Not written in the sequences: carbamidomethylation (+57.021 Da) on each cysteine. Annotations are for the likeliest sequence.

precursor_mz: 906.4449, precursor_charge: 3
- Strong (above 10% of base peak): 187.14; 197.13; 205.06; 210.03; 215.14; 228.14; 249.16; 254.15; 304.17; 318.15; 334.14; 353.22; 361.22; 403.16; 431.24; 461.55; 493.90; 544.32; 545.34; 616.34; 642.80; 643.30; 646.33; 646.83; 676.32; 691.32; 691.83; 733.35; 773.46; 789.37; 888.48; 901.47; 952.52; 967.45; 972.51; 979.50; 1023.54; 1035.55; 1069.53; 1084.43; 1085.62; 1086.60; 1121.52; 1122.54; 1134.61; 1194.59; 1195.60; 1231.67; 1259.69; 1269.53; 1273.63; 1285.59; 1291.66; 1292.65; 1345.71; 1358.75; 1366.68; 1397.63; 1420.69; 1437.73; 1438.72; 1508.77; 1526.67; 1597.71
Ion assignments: y3 +SVR (361.22); y5 +AI (545.34); y7 +EV (773.46); y8 +D (888.48); y9 +F (1035.55); y10 +V (1134.61); y11 +P (1231.67); y11^2 (616.34); y12 +N (1345.71); y13 +Y (1508.77); b4-18 (403.16); internal FGE (334.14)
First choice: SMTTFGEPTSVAYNPVFDEVAISVR
Chance of being right: 90%
Formula: C121H185N29O40S; Mass error: +2.7 ppm; Bonds covered: 9 of 24; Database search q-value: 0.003; Protein's organism: Ectocarpus siliculosus; Neutral mass: 2716.313 Da; Cleavage: one end was not made by the enzyme; Residues the ladder does not order: S1-A12, E19-V20, A21-I22, S23-R25

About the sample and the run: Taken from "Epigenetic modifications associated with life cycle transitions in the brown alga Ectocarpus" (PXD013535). Species sampled: Ectocarpus siliculosus. Sample details: strain: Ec32; material: histones from isolated nuclei; extract: acid-extracted histones, SDS-PAGE gel band, protease digest. The digestion used trypsin. MS/MS on Q Exactive HF-X, fragmentation by HCD.